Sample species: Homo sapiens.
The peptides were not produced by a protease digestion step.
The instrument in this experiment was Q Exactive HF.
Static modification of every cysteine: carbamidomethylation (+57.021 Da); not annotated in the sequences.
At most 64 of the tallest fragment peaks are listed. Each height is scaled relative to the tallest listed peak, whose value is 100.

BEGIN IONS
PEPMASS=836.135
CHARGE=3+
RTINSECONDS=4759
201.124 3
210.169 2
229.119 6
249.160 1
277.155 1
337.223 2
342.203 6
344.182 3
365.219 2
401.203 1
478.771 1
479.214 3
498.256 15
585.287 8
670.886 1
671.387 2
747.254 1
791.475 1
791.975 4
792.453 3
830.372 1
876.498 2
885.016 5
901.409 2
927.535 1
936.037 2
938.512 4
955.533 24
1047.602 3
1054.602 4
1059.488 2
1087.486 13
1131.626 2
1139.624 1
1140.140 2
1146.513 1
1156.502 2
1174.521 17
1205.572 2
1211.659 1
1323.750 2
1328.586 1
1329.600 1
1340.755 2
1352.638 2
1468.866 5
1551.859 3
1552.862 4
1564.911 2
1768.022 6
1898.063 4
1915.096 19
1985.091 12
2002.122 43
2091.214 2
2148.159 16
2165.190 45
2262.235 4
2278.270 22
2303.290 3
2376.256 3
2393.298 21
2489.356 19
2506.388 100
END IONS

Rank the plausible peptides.
LDIYSFWLKSAKVPERKLQAN
Confidence: near certain
Close rivals: none in contention

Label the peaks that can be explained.
* 2506.388 = precursor
* 2165.190 = y18
* 2002.122 = y17
* 955.533 = y8
* 2278.270 = y19
* 2393.298 = y20
* 1915.096 = y16
* 2148.159 = y18-NH3
* 1985.091 = y17-NH3
* 229.119 = b2
* 342.203 = b3
* 1768.022 = y15
* 1468.866 = y13
* 938.512 = y8-NH3
* 1898.063 = y16-NH3
* 1552.862 = b13 isotope
* 1054.602 = y9
* 2376.256 = y20-NH3
* 1551.859 = b13
* 201.124 = a2
* 479.214 = int. DIYS
* 2303.290 = b19
* 1564.911 = y14-NH3
* 1340.755 = y12
* 1323.750 = y12-NH3
* 365.219 = y6^2
* 791.475 = y14^2
* 277.155 = int. IY
* 670.886 = y12^2
* 249.160 = int. IY-CO